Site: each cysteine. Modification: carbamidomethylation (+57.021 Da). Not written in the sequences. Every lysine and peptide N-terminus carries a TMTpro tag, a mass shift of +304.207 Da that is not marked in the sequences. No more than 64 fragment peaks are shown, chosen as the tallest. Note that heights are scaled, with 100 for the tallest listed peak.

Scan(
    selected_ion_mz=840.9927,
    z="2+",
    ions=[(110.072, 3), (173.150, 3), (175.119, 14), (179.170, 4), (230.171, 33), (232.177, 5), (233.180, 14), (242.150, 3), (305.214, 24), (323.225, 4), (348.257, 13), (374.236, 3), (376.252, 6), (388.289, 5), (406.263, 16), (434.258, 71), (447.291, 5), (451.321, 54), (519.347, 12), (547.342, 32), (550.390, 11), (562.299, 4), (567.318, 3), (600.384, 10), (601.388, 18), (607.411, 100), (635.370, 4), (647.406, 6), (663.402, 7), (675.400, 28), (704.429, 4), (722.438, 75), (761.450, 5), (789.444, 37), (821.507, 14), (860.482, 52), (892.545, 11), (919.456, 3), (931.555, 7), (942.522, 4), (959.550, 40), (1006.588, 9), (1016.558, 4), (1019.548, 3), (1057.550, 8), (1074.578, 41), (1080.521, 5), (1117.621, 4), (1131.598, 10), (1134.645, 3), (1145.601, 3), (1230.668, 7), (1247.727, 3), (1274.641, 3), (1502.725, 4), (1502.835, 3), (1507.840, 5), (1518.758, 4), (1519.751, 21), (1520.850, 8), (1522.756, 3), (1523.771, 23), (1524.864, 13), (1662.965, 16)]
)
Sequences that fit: {"EGQAVAVPSSK": "95%"}
PTMs: only the fixed ones
Chemical formula: C61[13C]14H127N15[15N]4O23
Theoretical neutral mass: 1679.9703 Da
Mass error: +0.3 ppm
Backbone bonds with an ion: 5 of 10
Species: Homo sapiens
Neutral mass: 1679.971 Da
Order not shown by the fragments: G2-V5, P8-S10
Matched peaks: 451.321 (y1 +K), 722.438 (y4 +PSS), 821.507 (y5 +V), 892.545 (y6 +A), 1247.727 (y10), 434.258 (b1 +E), 789.444 (b5), 860.482 (b6 +A), 959.550 (b7 +V), 1230.668 (b10 +PSS), 704.429 (y4-H2O), 942.522 (b7-NH3), 406.263 (a1), 761.450 (a5), 931.555 (a7), 242.150 (int. AVA), 305.214 (tag ion)

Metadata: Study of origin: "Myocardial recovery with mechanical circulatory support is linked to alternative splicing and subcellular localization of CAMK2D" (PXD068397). Sampled organism(s): Homo sapiens. The proteins were cleaved with trypsin. For these measurements the instrument was Q Exactive HF-X. These are deconvoluted peaks, so an ion of higher charge, the precursor included, can appear at its 1+ m/z.